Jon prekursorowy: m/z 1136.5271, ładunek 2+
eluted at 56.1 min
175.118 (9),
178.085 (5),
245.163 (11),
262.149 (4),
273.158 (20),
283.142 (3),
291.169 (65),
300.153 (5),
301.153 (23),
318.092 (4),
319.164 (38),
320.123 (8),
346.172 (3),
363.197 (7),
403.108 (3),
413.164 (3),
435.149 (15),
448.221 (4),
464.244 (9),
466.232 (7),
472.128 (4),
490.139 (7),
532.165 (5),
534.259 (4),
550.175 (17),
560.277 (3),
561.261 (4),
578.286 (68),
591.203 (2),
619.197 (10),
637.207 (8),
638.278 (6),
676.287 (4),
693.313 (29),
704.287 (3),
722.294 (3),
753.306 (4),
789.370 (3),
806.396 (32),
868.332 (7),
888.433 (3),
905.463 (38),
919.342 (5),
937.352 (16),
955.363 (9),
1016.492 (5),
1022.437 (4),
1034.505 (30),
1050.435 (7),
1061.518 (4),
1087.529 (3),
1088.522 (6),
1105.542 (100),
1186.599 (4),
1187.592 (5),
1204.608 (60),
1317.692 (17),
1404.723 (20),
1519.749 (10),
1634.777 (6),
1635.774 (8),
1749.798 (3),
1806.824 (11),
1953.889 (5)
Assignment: [+42.0106]-LYFGDDDSLVAEVIDNTTSR
Estimated probability: 0.80
Peaks accounted for: 175.118 is y1, 262.149 is y2, 363.197 is y3, 464.244 is y4, 578.286 is y5, 693.313 is y6, 806.396 is y7, 905.463 is y8, 1034.505 is y9, 1105.542 is y10, 1204.608 is y11, 1317.692 is y12, 1404.723 is y13, 1519.749 is y14, 1634.777 is y15, 1749.798 is y16, 1806.824 is y17, 1953.889 is y18, 319.164 is b2, 466.232 is b3, 638.278 is b5, 753.306 is b6, 868.332 is b7, 955.363 is b8, 346.172 is y3-NH3, 560.277 is y5-H2O, 561.261 is y5-NH3, 676.287 is y6-NH3, 789.370 is y7-NH3, 888.433 is y8-NH3, 1016.492 is y9-H2O, 1087.529 is y10-H2O, 1088.522 is y10-NH3, 1186.599 is y11-H2O, 1187.592 is y11-NH3, 301.153 is b2-H2O, 448.221 is b3-H2O, 937.352 is b8-H2O, 1050.435 is b9-H2O, 291.169 is a2, 300.153 is int. VAE, 318.092 is int. DDS, 320.123 is int. FGD, 403.108 is int. GDDD, 435.149 is int. FGDD, 1635.774 is y15 M+1

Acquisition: The analysed material came from Flavobacterium johnsoniae UW101. Experimental condition: strain: UW101; material: soluble fraction; extract: SDS-PAGE gel bands, trypsin digest. The protease here was trypsin. The instrument was Orbitrap Fusion Lumos.